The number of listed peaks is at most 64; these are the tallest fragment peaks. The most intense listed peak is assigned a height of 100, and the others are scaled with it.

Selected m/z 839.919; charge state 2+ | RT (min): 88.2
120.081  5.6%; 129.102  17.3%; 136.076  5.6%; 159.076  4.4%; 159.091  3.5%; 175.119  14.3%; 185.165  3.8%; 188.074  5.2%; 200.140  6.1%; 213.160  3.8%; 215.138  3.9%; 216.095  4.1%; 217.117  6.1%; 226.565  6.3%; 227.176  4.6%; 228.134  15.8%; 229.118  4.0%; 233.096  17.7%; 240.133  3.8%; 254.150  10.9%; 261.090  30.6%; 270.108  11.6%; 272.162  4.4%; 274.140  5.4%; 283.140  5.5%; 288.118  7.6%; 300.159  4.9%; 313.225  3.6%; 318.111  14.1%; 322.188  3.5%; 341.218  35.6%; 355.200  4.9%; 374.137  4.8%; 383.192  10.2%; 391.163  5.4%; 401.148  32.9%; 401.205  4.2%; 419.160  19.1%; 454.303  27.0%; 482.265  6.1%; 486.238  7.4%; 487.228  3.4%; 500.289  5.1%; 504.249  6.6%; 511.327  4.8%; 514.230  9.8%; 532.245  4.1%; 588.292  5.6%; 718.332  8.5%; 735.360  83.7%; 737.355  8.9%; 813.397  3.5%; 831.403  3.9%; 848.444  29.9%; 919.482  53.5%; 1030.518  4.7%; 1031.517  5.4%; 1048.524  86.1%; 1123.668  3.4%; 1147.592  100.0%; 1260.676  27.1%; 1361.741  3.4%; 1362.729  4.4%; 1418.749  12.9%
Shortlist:
#1 MEGTIVEALPNAMFR (prob. 99%)
Chemical formula: C73H119N19O22S2; Monoisotopic mass: 1677.8218 Da; Bond coverage: 10 of 14; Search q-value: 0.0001; From protein: Translation initiation factor IF-1 (infA, H9UD74); Protein positions: 13-27; Organism: Fervidobacterium pennivorans; Measured neutral mass: 1677.823 Da; Order taken from the database: M1-E2, P10-M13
Identified fragments:
120.081	imm F
159.076	internal GT
175.119	y1
185.165	internal IV-CO
213.160	internal IV
215.138	internal TI
229.118	internal VE
233.096	a2
254.150	internal GTI-H2O
261.090	b2
270.108	internal EGT-H2O
272.162	internal GTI
283.140	internal PNA
288.118	internal EGT
318.111	b3
322.188	y2
391.163	a4
401.148	b4-H2O
401.205	internal EGTI
419.160	b4
504.249	a5
514.230	b5-H2O
532.245	b5
718.332	y6-NH3
735.360	y6
848.444	y7
919.482	y8
1030.518	y9-H2O
1031.517	y9-H2O 13C
1048.524	y9
1147.592	y10
1260.676	y11
1418.749	y13

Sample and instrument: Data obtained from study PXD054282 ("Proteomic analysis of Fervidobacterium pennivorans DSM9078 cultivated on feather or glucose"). The sample material stems from Fervidobacterium pennivorans DSM 9078. Conditions of this sample: strain: DSM 9078; genome: CP003260. The protease used was trypsin. Instrument used: Orbitrap Exploris 480.